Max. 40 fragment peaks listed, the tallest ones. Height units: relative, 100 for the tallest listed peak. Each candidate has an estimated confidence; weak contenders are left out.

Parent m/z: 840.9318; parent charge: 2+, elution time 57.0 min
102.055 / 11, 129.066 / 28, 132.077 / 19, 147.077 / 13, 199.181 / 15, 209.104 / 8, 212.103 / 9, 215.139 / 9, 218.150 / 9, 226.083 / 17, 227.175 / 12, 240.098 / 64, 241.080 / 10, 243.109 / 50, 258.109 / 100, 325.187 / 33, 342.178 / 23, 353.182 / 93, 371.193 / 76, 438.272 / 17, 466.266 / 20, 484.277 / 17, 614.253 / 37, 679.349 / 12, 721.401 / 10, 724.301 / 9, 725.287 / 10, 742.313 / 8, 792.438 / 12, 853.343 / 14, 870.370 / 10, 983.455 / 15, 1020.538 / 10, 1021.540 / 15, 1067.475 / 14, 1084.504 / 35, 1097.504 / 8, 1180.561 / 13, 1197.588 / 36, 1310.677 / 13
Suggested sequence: EQLILTLQQHASNGE
Confidence in the match: secure
Close rivals: none in contention
Mods: none
Molecular formula: C71H117N21O26
Theoretical neutral mass: 1679.8479 Da
Mass error: +0.7 ppm
Explained intensity: 70%
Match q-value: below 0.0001
From protein: Aluminum tubes, isoform G (alt, Q960Y8)
Residues: 860-874
Organism: Drosophila melanogaster
Order taken from the database: E1-Q2, H10-E15
Assignments:
614.253 → y(6)
742.313 → y(7)
870.370 → y(8)
983.455 → y(9)
1084.504 → y(10)
1197.588 → y(11)
1310.677 → y(12)
258.109 → b(2)
371.193 → b(3)
484.277 → b(4)
724.301 → y(7)-H2O
725.287 → y(7)-NH3
853.343 → y(8)-NH3
1067.475 → y(10)-NH3
1180.561 → y(11)-NH3
240.098 → b(2)-H2O
241.080 → b(2)-NH3
353.182 → b(3)-H2O
466.266 → b(4)-H2O
102.055 → a(1)
199.181 → LI-CO internal
209.104 → HA internal
215.139 → LT internal
227.175 → LI internal

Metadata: The biological source of the sample is Drosophila melanogaster. Cleaved with trypsin. The spectra come from Q Exactive, and fragmentation was by HCD.